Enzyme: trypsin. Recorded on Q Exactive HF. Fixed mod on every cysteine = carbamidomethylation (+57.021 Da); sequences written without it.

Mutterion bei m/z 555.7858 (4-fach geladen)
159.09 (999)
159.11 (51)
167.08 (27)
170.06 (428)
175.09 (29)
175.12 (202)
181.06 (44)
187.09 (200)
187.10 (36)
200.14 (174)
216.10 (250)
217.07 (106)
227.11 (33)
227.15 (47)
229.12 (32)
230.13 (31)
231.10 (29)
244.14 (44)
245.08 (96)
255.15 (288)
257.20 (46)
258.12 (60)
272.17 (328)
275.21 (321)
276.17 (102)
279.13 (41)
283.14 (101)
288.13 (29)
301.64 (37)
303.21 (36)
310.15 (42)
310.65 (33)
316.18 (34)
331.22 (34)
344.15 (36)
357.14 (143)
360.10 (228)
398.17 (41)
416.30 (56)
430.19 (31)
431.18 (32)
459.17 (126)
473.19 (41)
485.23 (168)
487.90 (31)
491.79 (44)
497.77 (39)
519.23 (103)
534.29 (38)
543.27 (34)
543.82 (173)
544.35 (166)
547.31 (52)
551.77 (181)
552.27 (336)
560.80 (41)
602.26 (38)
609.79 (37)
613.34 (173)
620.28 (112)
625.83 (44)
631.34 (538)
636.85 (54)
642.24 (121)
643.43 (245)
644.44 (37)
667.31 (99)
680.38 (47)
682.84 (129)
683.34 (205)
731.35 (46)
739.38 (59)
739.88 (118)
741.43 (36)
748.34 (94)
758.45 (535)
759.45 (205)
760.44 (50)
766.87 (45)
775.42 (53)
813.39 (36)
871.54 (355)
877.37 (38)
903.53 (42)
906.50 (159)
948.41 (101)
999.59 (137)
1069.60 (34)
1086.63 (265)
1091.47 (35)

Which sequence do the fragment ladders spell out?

For the precursor at m/z 555.7858 in charge state 4+, the neutral mass is 2219.114 Da.

Start at 19.018 (water plus a proton) and follow the y series from the C-terminus:
y1 175.12: +156.10 = R
y2 303.21: +128.09 = K
y3 416.30: +113.09 = L/I
y4 544.35: +128.05 = Q
y5 643.43: +99.08 = V
y6 758.45: +115.02 = D
y7 871.54: +113.09 = L/I
y8 999.59: +128.05 = Q
y9 1086.63: +87.04 = S
Taking the last y ion from MH+ leaves 1133.49 = a stretch of undetermined residues

From the N-terminus, the b series, with one proton (1.007) as its origin:
b2 244.14: +243.13 = a gap that may be D + K, or R + S (this step gives no order)
b4 519.23: +275.09 = a gap that may be M(+15.99) + Q (this step gives no order)
b5 620.28: +101.05 = T
b6 748.34: +128.06 = Q
b7 877.37: +129.03 = E
b8 948.41: +71.04 = A

b 948.41 plus y 1086.63 differs from the neutral mass plus two protons by 186.09 = W

What the steps support is <gap 243.13><gap 275.09>TQEAWSQLDVQLKR; they leave the rest open. Read L as L or I.

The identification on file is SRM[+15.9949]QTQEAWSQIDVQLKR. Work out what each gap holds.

SR weighs 243.133, for the gap of 243.13.
M[+15.9949]Q weighs 275.094, for the gap of 275.09.
The peptide's calculated mass is 2219.112 Da.

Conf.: 99%
Fragment annotation: y(1) at 175.12, y(2) at 303.21, y(3) at 416.30, y(4) at 544.35, y(5) at 643.43, y(6) at 758.45, y(7) at 871.54, y(8) at 999.59, y(9) at 1086.63, y(9)++ at 543.82, y(10)++ at 636.85, y(13)+++ at 534.29, b(2) at 244.14, b(4) at 519.23, b(5) at 620.28, b(5)++ at 310.65, b(6) at 748.34, b(7) at 877.37, b(8) at 948.41, y(3)-NH3++ at 200.14, y(6)-NH3 at 741.43, y(8)-NH3++ at 491.79, y(9)-NH3 at 1069.60, b(2)-NH3 at 227.11, b(3)-H2O++ at 187.09, b(5)-H2O at 602.26, b(5)-H2O++ at 301.64, b(7)-CH4SO at 813.39, b(7)-H2O++ at 430.19, internal SQ at 216.10, internal ID at 229.12, internal AW at 258.12, imm. W at 159.09